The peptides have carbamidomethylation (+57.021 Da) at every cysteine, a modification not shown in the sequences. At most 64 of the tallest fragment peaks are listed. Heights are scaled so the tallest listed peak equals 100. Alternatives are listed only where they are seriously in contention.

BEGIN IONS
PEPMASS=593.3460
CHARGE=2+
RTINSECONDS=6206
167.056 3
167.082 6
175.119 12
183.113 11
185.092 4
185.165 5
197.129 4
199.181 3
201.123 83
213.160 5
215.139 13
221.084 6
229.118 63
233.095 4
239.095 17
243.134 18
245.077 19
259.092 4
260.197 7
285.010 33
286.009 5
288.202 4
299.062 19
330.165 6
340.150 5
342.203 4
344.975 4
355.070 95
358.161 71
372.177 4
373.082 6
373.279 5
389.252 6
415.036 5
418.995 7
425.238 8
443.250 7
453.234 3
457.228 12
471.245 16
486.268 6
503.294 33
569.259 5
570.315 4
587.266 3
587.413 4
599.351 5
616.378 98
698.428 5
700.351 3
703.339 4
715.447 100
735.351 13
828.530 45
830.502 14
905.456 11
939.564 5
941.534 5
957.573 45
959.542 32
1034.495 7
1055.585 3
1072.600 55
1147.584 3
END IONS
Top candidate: IDELVINTIR (prob. 0.99)
Modifications: none
Matched intensity: 67%
Cleavages seen: 9 of 9
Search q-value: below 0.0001
Source protein: Transketolase (tkt, O67642)
Residues: 33-42
Species: Aquifex aeolicus
Measured neutral mass: 1184.677 Da
Ions assigned: y(6) at 715.447; y(5) at 616.378; a(2) at 201.123; b(3) at 358.161; b(2) at 229.118; y(9) at 1072.600; y(8) at 957.573; y(7) at 828.530; y(4) at 503.294; DE internal at 245.077; EL internal at 243.134; b(4) at 471.245; TI internal at 215.139; DELV internal at 457.228; y(1) at 175.119; a(4) at 443.250; y(3) at 389.252; y(4)-NH3 at 486.268; a(3) at 330.165; y(5)-NH3 at 599.351; b(3)-H2O at 340.150; y(8)-H2O at 939.564; LV-CO internal at 185.165; LV internal at 213.160; b(5) at 570.315; y(2) at 288.202; ELV internal at 342.203; TI-H2O internal at 197.129; b(4)-H2O at 453.234

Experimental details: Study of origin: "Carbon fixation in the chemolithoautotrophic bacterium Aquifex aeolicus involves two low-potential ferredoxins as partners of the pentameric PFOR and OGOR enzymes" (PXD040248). The material is from Aquifex aeolicus. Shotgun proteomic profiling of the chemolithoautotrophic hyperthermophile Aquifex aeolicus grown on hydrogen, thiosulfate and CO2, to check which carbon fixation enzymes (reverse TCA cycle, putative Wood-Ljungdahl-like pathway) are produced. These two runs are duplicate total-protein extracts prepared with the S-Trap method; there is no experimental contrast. Conditions of this sample: strain: VF5; material: cells; medium: SME mineral medium with thiosulfate under H2/CO2; time: late exponential phase; extract: total protein extract (5% SDS), S-Trap digestion. enzyme=trypsin. How were the spectra acquired? On Q Exactive, using HCD.